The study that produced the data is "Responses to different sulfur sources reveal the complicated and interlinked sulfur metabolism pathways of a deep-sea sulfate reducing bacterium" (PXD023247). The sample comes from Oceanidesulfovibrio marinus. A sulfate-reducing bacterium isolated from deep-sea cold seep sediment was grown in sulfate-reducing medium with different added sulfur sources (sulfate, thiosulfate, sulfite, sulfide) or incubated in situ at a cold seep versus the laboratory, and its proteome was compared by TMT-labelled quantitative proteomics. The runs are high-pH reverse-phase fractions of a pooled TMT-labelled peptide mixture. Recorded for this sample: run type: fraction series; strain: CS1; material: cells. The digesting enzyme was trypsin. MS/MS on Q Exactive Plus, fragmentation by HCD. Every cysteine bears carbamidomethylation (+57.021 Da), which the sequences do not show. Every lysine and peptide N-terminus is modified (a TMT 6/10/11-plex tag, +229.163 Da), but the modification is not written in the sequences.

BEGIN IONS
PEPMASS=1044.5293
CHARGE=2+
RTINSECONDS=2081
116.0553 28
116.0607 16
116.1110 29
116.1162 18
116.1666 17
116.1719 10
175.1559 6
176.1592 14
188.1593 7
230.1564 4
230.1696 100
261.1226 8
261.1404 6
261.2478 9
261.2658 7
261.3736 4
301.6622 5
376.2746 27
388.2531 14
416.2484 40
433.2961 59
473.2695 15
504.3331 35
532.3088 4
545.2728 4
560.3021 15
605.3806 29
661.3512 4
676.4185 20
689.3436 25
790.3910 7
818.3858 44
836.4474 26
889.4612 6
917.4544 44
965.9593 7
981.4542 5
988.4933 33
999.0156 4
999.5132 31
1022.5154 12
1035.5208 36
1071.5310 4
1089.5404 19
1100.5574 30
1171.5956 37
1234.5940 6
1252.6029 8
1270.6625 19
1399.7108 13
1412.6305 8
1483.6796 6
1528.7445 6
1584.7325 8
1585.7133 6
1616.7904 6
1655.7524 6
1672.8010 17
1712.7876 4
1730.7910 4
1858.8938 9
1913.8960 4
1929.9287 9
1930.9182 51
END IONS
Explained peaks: intact tag (230.1696); y1 (376.2746); a1 (388.2531); b1 (416.2484); y2 (433.2961); b2 (473.2695); y3 (504.3331); a3 (532.3088); b3 (560.3021); y4 (605.3806); a4 (661.3512); y5 (676.4185); b4 (689.3436); a5 (790.3910); b5 (818.3858); y6 (836.4474); a6 (889.4612); b6 (917.4544); b7 (988.4933); y7 (999.5132); precursor-H2O^2+ (1035.5208); b8-H2O (1071.5310); b8 (1089.5404); y8 (1100.5574); y9 (1171.5956); b9-H2O (1234.5940); b9 (1252.6029); y10 (1270.6625); y11 (1399.7108); b10 (1412.6305); b11 (1483.6796); y12 (1528.7445); b13 (1655.7524); y14 (1672.8010); b14 (1712.7876)
Putative peptide: WGSEEVATYCATAGK
Conf.: very high
Mods: only the fixed ones | Calculated mass: 2087.0399 Da | Precursor error: +2.0 ppm | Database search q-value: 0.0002 | Observed mass: 2087.044 Da